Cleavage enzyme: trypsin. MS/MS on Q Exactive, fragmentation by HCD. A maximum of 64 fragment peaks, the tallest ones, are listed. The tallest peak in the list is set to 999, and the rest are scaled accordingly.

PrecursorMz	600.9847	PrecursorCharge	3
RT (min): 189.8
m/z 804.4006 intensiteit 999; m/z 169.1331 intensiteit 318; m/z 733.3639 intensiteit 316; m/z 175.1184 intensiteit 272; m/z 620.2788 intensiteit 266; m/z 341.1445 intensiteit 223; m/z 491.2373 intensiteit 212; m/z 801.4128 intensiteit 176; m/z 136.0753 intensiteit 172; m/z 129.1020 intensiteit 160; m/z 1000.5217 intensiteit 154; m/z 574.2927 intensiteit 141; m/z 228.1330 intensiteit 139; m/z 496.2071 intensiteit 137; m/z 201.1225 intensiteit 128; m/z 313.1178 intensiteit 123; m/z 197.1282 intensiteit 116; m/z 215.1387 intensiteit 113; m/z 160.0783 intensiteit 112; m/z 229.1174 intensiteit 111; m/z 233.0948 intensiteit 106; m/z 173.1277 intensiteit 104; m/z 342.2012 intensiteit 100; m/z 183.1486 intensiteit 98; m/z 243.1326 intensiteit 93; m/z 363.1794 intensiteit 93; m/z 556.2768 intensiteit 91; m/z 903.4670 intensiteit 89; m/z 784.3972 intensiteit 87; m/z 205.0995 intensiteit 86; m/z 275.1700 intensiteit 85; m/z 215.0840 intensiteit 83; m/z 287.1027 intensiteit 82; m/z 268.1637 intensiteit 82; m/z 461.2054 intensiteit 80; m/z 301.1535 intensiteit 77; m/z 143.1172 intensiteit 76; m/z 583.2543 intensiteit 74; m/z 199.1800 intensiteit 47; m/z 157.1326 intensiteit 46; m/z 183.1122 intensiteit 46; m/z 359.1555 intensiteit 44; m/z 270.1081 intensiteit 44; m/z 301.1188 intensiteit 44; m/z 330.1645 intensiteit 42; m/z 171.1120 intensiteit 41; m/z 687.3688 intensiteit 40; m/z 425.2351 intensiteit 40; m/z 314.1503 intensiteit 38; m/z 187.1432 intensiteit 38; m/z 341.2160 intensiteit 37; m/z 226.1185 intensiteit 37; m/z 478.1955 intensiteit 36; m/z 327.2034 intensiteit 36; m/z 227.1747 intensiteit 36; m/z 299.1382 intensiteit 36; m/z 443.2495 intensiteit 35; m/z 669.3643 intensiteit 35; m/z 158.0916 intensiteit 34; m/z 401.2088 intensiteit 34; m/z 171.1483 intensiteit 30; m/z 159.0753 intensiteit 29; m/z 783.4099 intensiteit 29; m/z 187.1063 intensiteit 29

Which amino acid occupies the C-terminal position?
R = arginine.

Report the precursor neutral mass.
Evaluating 3 × (m/z − 1.00728) gives 1799.932 Da.

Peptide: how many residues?
16 residues long.

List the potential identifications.
1. MTVELINPVAIEQGMR: very strong, 99%

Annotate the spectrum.
y1 = 175.1184; y3 = 363.1794; y4 = 491.2373; y5 = 620.2788; y6 = 733.3639; y7 = 804.4006; y8 = 903.4670; y9 = 1000.5217; b2 = 233.0948; b4 = 461.2054; b5 = 574.2927; b6 = 687.3688; b7 = 801.4128; y1-NH3 = 158.0916; b2-H2O = 215.0840; b3-H2O = 314.1503; b5-H2O = 556.2768; b6-H2O = 669.3643; b7-H2O = 783.4099; a2 = 205.0995; internal VA-CO = 143.1172; internal PV-CO = 169.1331; internal VA = 171.1120; internal TV-CO = 173.1277; internal TV-H2O = 183.1122; internal PV = 197.1282; internal LI-CO = 199.1800; internal TV = 201.1225; internal EL-CO = 215.1387; internal LI = 227.1747; internal IN = 228.1330; internal VE = 229.1174; internal EL = 243.1326; internal PVA = 268.1637; internal TVE = 330.1645; internal LIN = 341.2160; internal VEL = 342.2012; internal TVEL = 443.2495

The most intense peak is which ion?
The signal at m/z 804.4006 is annotated y7: the last 7 residues (AIEQGMR), charge 1+.

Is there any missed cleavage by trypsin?
No missed cleavages.

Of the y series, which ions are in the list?
y1, y3, y4, y5, y6, y7, y8 and y9.

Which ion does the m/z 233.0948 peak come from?
The peak at m/z 233.0948 is b2: the first 2 residues (MT), charge 1+.